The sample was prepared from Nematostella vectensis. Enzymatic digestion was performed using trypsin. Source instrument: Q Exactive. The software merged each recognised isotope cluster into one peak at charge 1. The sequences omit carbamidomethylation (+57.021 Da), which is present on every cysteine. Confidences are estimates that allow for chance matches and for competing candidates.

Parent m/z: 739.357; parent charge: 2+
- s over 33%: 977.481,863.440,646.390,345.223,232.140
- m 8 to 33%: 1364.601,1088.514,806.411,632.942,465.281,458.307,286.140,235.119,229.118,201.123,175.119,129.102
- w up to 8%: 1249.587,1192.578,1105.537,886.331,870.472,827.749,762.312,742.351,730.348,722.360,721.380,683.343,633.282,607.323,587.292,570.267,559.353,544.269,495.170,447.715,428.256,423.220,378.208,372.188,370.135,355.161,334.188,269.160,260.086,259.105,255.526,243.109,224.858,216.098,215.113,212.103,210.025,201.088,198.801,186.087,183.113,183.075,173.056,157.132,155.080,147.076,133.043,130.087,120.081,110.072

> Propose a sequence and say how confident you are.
{"IDGSQNGCSTLIGR": 0.99}

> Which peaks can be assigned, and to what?
imm. C(cam) (133.043), int. DG (173.056), y_1 (175.119), a_2 (201.123), y_2-NH3 (215.113), int. SQ (216.098), b_2 (229.118), y_2 (232.140), int. QN (243.109), int. DGS (260.086), b_3 (286.140), y_3 (345.223), b_4-H2O (355.161), y_8-H2O^2+ (423.220), y_4 (458.307), y_10-H2O^2+ (544.269), y_5 (559.353), y_6 (646.390), precursor-H2O^2+ (730.348), y_7 (806.411), y_8 (863.440), y_9 (977.481), y_10-NH3 (1088.514), y_10 (1105.537), y_11 (1192.578), y_12 (1249.587), y_13 (1364.601)

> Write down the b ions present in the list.
b2 and b3.

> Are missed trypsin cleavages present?
There are none.

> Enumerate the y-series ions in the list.
y1, y2, y3, y4, y5, y6, y7, y8, y9, y10, y11, y12 and y13.

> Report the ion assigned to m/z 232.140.
Peak m/z 232.140 -> y_2: the last 2 residues (GR), charge 1+.